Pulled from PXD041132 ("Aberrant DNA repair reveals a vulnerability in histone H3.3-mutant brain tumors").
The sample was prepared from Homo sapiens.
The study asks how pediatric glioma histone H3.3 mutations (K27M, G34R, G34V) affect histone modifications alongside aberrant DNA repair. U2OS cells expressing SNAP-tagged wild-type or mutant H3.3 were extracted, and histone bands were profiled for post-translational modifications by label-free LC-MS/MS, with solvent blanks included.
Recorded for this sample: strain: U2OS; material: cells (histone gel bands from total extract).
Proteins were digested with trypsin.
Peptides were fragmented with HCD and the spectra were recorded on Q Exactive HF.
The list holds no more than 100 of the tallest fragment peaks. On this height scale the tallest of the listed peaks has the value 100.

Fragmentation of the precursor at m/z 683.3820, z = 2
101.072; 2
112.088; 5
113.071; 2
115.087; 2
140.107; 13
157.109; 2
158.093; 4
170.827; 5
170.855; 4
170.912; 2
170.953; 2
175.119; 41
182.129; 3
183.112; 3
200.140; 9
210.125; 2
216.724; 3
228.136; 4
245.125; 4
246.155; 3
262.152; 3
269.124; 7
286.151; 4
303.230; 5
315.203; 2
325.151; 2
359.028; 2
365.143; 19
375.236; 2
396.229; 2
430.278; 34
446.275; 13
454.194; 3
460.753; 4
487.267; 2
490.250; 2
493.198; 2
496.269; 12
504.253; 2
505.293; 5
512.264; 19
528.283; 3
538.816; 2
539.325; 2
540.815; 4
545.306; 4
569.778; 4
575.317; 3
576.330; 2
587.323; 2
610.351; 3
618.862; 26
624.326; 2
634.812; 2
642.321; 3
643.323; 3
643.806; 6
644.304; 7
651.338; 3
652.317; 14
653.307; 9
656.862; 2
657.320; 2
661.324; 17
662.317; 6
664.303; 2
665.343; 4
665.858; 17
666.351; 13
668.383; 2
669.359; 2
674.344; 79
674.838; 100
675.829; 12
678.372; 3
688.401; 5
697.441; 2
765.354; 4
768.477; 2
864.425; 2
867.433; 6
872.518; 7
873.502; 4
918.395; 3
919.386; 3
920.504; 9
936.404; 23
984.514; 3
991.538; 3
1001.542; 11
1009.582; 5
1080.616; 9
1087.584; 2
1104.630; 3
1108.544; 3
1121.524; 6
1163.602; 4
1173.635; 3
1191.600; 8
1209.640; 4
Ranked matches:
- ERAHK[+56.0262]LEAISR (90%)
PTMs: propionylation on K5
Elemental formula: C58H100N20O18
Calculated monoisotopic mass: 1364.7524 Da
Matched intensity: 26%
Protein: Cyclin-Y (CCNY, Q8ND76)
Stretches of unproven order: none
Peak assignments: imm(R-NH3) (112.088); y1-H2O (157.109); y1-NH3 (158.093); y1 (175.119); y2-NH3 (245.125); y2 (262.152); b2-NH3 (269.124); b2 (286.151); y3 (375.236); b6²⁺ (396.229); y4 (446.275); b7²⁺ (460.753); b8-H2O²⁺ (487.267); b8²⁺ (496.269); y8²⁺ (505.293); y9²⁺ (540.815); y5 (575.317); b10-H2O²⁺ (587.323); y10-NH3²⁺ (610.351); y10²⁺ (618.862); b5 (678.372); y6 (688.401); y7 (872.518); b7 (920.504); b8 (991.538); y8 (1009.582); y9 (1080.616); b9-NH3 (1087.584); b9 (1104.630); b10-H2O (1173.635)